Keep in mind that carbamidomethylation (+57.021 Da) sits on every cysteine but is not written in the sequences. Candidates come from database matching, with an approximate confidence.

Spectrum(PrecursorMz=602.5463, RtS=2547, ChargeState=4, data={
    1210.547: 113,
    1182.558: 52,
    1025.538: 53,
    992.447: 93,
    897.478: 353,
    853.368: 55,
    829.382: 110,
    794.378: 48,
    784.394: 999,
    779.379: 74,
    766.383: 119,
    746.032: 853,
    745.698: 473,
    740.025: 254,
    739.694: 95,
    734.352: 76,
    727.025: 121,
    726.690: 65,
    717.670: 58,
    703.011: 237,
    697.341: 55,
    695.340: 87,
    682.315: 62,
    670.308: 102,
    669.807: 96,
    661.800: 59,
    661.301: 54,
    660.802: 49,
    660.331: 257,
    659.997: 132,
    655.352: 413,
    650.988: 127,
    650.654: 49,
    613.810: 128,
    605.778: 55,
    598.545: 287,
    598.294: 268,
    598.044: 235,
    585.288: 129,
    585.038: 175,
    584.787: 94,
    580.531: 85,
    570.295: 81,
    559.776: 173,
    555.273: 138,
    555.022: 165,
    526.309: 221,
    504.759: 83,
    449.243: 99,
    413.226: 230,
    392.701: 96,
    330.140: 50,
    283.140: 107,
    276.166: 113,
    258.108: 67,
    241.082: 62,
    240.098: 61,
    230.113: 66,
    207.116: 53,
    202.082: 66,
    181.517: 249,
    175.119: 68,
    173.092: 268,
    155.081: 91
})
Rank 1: ATQEGLRDFYSNQIEELHTR (prob. 99%)
Mods: none
Elemental formula: C103H159N31O36
Calculated monoisotopic mass: 2406.1564 Da
Error: -0.1 ppm
Matched intensity: 73%
Backbone bonds with an ion: 15 of 19
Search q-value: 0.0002
Source protein: Trichohyalin-plectin-homology domain-containing protein (CHLRE_14g629200v5, A8IUX7)
Residues: 238-257
Organism: Chlamydomonas reinhardtii
Precursor neutral mass: 2406.156 Da
Residues the ladder does not order: G5-F9
Identified fragments: 175.119 = y1 +R, 276.166 = y2 +T, 413.226 = y3 +H, 207.116 = y3 2+, 526.309 = y4 +L, 655.352 = y5 +E, 784.394 = y6 +E, 392.701 = y6 2+, 897.478 = y7 +I, 449.243 = y7 2+, 1025.538 = y8 +Q, 570.295 = y9 2+ +N, 613.810 = y10 2+ +S, 695.340 = y11 2+ +Y, 659.997 = y16 3+, 703.011 = y17 3+ +E, 745.698 = y18 3+ +Q, 779.379 = y19 3+ +T, 584.787 = y19 4+, 173.092 = b2 +AT, 766.383 = y6-H2O, 504.759 = y8-NH3 2+, 155.081 = b2-H2O, 283.140 = b3-H2O, 598.044 = parent-H2O 4+, 598.294 = parent-NH3 4+, 202.082 = int. SN, 230.113 = int. TQ, 240.098 = int. QE-H2O, 258.108 = int. QE, 330.140 = int. SNQ, 585.038 = y19 4+ M+1, 585.288 = y19 4+ M+2, 598.545 = parent-NH3 4+ M+1, 660.331 = y16 3+ M+1, 746.032 = y18 3+ M+1

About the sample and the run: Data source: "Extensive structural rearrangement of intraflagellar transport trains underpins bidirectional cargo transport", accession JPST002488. The sample was prepared from Chlamydomonas reinhardtii. Experimental condition: strain: CC-4422 (dhc1b-3, mt+); genotype: dhc1b-3 temperature-sensitive dynein-2 heavy chain mutant; material: cilia; treatment: 34 °C for 10 hours, in situ DSSO cross-linking; medium: Tris-acetate-phosphate (TAP); extract: DSSO cross-linked peptides, size exclusion chromatography fraction; fraction: SEC C4. Protease for the digest: trypsin. Spectra from Orbitrap Eclipse.